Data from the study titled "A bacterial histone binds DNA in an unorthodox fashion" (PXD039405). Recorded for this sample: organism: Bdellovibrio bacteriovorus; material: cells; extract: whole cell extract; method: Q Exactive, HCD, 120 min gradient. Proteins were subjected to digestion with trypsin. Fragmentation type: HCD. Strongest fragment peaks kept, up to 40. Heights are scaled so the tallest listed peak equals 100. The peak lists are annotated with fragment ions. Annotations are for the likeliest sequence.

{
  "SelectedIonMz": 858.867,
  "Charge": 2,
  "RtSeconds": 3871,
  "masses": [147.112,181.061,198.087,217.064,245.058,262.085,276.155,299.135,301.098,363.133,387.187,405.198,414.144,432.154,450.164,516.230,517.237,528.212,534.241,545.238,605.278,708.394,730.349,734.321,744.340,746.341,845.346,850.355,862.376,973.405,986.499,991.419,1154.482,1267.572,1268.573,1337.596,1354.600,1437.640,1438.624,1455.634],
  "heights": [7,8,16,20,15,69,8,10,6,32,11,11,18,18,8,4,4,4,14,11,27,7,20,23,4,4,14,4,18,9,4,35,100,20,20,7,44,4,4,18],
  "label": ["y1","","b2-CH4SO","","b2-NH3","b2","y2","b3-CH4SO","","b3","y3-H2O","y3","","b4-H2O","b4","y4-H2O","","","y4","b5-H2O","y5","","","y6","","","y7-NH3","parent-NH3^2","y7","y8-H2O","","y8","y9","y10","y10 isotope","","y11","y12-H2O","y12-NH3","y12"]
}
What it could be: {"M(+15.99)NTSIYEQEAEEEK": "secure"}
Mods: oxidation on M1
Chemical formula: C70H109N17O31S
Theoretical neutral mass: 1715.7196 Da
Share of listed intensity explained: 85%
From protein: Uncharacterized protein (B9G79_06425, A0A1Z3N6Y7)
Taxon: Bdellovibrio bacteriovorus
Residues whose order the peaks leave open: M1-N2